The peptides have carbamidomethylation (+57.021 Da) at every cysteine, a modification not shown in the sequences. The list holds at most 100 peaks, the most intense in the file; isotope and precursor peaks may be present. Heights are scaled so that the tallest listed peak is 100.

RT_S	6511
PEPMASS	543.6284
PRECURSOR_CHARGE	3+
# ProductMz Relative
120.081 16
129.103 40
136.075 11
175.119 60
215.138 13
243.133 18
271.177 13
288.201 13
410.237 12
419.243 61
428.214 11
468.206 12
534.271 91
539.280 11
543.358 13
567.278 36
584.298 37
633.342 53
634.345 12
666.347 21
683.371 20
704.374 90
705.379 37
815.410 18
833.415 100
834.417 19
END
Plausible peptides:
  VGNALEVIEAVDMLR (secure)
PTMs: none
Chemical formula: C70H121N19O23S
Mass error: +1.9 ppm
Intensity explained: 91%
Species: Myxococcus xanthus
Measured neutral mass: 1627.863 Da
Stretches of unproven order: V1-E6
Peak annotations: {"175.119": "y1", "288.201": "y2", "419.243": "y3", "534.271": "y4", "633.342": "y5", "704.374": "y6", "833.415": "y7", "584.298": "b6", "683.371": "b7", "271.177": "y2-NH3", "815.410": "y7-H2O", "567.278": "b6-NH3", "666.347": "b7-NH3", "129.103": "a2", "215.138": "int. LE-CO", "243.133": "int. LE", "428.214": "int. NALE", "634.345": "y5 13C", "705.379": "y6 13C", "834.417": "y7 13C"}

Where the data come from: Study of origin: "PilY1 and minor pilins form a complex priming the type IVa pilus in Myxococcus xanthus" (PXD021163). The biological source of the sample is Myxococcus xanthus DK 1622. Sample details: strain: DK1622 derivative. Peptides were generated by digestion with trypsin. Data acquired on Q Exactive.